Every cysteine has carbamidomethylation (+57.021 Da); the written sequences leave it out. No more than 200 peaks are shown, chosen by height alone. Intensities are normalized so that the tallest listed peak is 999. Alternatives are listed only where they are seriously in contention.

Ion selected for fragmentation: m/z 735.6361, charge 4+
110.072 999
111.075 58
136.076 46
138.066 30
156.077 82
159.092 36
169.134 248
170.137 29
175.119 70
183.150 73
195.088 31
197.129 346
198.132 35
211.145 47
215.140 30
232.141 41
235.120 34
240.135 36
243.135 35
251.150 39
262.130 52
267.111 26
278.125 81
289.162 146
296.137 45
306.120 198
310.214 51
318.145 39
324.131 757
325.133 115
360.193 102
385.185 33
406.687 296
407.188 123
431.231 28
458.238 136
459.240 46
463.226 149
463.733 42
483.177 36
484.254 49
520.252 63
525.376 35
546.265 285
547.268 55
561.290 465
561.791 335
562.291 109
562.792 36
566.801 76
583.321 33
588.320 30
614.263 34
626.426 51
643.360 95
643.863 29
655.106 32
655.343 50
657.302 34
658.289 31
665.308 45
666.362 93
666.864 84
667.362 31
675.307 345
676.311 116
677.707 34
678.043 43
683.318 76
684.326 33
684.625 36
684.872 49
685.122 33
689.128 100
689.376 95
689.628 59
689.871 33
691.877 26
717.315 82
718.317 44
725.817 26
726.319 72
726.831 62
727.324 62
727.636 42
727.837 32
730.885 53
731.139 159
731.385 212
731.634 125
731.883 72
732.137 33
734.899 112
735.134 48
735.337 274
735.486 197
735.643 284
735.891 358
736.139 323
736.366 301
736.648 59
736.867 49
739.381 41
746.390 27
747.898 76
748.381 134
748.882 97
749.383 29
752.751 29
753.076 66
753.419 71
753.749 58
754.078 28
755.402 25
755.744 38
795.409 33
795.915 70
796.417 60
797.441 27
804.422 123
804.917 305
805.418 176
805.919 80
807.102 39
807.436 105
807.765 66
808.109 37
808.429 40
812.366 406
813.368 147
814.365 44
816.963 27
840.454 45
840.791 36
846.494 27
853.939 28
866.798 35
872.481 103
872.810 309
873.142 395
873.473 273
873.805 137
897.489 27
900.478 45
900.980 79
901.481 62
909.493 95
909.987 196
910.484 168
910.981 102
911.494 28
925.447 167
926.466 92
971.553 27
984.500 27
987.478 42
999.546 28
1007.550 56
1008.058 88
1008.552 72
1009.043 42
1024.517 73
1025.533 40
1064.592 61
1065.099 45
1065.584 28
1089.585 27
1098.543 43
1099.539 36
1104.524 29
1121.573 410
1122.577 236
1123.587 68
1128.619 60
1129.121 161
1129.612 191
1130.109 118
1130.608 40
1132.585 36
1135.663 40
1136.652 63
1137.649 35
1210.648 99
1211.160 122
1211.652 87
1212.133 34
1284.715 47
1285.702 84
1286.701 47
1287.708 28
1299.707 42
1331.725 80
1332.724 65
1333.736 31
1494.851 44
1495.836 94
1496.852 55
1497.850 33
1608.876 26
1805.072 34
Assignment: EGHPVYPQ[+0.9840]LRPGYIPIPVLHEGAENR
Est. probability: 0.90
Modifications: deamidation on Q8
Monoisotopic mass: 2938.5090 Da
Mass error: +2.1 ppm
Matched intensity: 67%
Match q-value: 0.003
Order taken from the database: E1-H3, P7-Q8, L9-G12, P15-I16, G22-E24
Identified fragments:
| m/z | ion |
|---|---|
| 175.119 | y1 |
| 289.162 | y2 |
| 546.265 | y5 |
| 675.307 | y6 |
| 812.366 | y7 |
| 406.687 | y7 2+ |
| 925.447 | y8 |
| 463.226 | y8 2+ |
| 1024.517 | y9 |
| 1121.573 | y10 |
| 561.290 | y10 2+ |
| 1331.725 | y12 |
| 666.362 | y12 2+ |
| 804.422 | y14 2+ |
| 677.707 | y18 3+ |
| 1129.121 | y20 2+ |
| 753.076 | y20 3+ |
| 1210.648 | y21 2+ |
| 807.436 | y21 3+ |
| 840.454 | y22 3+ |
| 872.810 | y23 3+ |
| 324.131 | b3 |
| 520.252 | b5 |
| 683.318 | b6 |
| 748.381 | b13 2+ |
| 804.917 | b14 2+ |
| 909.987 | b16 2+ |
| 1008.058 | b18 2+ |
| 1064.592 | b19 2+ |
| 657.302 | y6-H2O |
| 658.289 | y6-NH3 |
| 872.481 | y16-H2O 2+ |
| 1007.550 | y18-NH3 2+ |
| 1299.707 | y23-H2O 2+ |
| 306.120 | b3-H2O |
| 665.308 | b6-H2O |
| 739.381 | b13-H2O 2+ |
| 795.915 | b14-H2O 2+ |
| 900.980 | b16-H2O 2+ |
| 999.546 | b18-NH3 2+ |
| 296.137 | a3 |
| 731.139 | parent-H2O 4+ |
| 731.385 | parent-NH3 4+ |
| 169.134 | internal PV-CO |
| 183.150 | internal IP-CO |
| 195.088 | internal GH |
| 197.129 | internal PV |
| 211.145 | internal IP |
| 215.140 | internal Q[+0.9840]L-CO |
| 235.120 | internal HP |
| 243.135 | internal Q[+0.9840]L |
| 251.150 | internal LH |
| 267.111 | internal HE |
| 310.214 | internal IPV |
| 318.145 | internal PGY |
| 360.193 | internal PVY |
| 431.231 | internal PGYI |
| 110.072 | imm. H |
| 136.076 | imm. Y |
| 111.075 | imm. H isotope |
| 170.137 | internal PV-CO isotope |
| 198.132 | internal PV isotope |
| 325.133 | b3 isotope |
| 407.188 | y7 2+ isotope |
| 547.268 | y5 isotope |
| 561.791 | y10 2+ isotope |
| 562.291 | y10 2+ 2nd isotope |
| 562.792 | y10 2+ 3rd isotope |
| 666.864 | y12 2+ isotope |
| 667.362 | y12 2+ 2nd isotope |
| 676.311 | y6 isotope |
| 678.043 | y18 3+ isotope |
| 684.326 | b6 isotope |
| 731.634 | parent-NH3 4+ isotope |
| 731.883 | parent-NH3 4+ 2nd isotope |
| 732.137 | parent-NH3 4+ 3rd isotope |
| 748.882 | b13 2+ isotope |
| 749.383 | b13 2+ 2nd isotope |
| 796.417 | b14-H2O 2+ isotope |
| 805.418 | b14 2+ isotope |
| 805.919 | b14 2+ 2nd isotope |
| 807.765 | y21 3+ isotope |
| 813.368 | y7 isotope |
| 814.365 | y7 2nd isotope |
| 840.791 | y22 3+ isotope |
| 873.142 | y23 3+ isotope |
| 873.473 | y23 3+ 2nd isotope |
| 873.805 | y23 3+ 3rd isotope |
| 901.481 | b16-H2O 2+ isotope |
| 910.484 | b16 2+ isotope |
| 910.981 | b16 2+ 2nd isotope |
| 1008.552 | b18 2+ isotope |
| 1065.099 | b19 2+ isotope |
| 1122.577 | y10 isotope |
| 1123.587 | y10 2nd isotope |
| 1211.160 | y21 2+ isotope |
| 1211.652 | y21 2+ 2nd isotope |
| 1332.724 | y12 isotope |
| 1333.736 | y12 2nd isotope |

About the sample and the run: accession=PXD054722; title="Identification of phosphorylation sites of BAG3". Material from Homo sapiens was analysed. Recorded for this sample: strain: HEK293; material: cells; genotype: BAG3-FLAG + empty Myc vector; extract: anti-FLAG immunoprecipitate, BAG3 gel band, trypsin digest. The peptides come from proteins digested with trypsin. Acquired on Q Exactive with HCD.